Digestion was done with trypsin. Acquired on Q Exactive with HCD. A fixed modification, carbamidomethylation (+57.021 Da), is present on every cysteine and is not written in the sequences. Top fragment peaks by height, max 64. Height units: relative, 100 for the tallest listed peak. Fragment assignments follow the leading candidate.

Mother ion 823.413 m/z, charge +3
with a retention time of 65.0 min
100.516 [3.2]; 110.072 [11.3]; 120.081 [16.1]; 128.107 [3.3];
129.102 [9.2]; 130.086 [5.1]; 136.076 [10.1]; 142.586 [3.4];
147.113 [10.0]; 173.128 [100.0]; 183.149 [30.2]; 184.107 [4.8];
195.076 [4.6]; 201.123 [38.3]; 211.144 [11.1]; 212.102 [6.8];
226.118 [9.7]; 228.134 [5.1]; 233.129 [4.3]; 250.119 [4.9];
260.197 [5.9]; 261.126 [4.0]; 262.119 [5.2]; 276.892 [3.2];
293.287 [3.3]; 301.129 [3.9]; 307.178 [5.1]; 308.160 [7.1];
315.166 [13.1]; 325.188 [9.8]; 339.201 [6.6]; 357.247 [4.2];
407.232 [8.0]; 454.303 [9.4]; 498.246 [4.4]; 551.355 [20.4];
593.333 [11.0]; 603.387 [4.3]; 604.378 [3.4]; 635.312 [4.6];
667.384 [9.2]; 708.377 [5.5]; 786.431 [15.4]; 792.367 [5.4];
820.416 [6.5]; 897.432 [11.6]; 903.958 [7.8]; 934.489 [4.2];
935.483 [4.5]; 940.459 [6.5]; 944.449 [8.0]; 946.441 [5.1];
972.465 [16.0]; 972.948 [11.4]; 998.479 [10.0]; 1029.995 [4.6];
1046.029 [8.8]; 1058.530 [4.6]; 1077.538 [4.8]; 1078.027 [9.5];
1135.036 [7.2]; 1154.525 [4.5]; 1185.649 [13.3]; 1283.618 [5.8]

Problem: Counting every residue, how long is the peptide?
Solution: Residues: 22.

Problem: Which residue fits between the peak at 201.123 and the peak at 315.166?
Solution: Taking the difference yields 114.043, in agreement with asparagine (N), residue mass 114.043.

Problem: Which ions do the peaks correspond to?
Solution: immonium H 110.07; immonium F 120.08; y(1)-H2O 129.10; y(1)-NH3 130.09; immonium Y 136.08; y(1) 147.11; a(2) 173.13; PL-CO internal 183.15; NP-CO internal 184.11; b(2) 201.12; PL internal 211.14; NP internal 212.10; IN internal 228.13; y(2) 260.20; IM(ox) internal 261.13; GGF internal 262.12; HY internal 301.13; b(3) 315.17; INP internal 325.19; y(3) 407.23; y(5)-CH4SO 603.39; y(5) 667.38; y(13)^2 792.37; y(7) 897.43; y(8)-CH4SO 934.49; y(17)-CH4SO^2 940.46; y(17)^2 972.47; y(8) 998.48; y(19)^2 1077.54; y(11) 1283.62

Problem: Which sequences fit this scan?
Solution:
1. SINPLGGFVHYGEVTN(deam)DFIM(ox)LK, probability 95%

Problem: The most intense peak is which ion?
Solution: It is a(2) at m/z 173.128: the first 2 residues (SI), charge 1+, minus CO.

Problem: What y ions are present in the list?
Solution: y1, y2, y3, y5, y7, y8, y11, y13, y17 and y19.

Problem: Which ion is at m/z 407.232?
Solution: mz=407.232; ion=y(3); description=the last 3 residues (MLK), charge 1+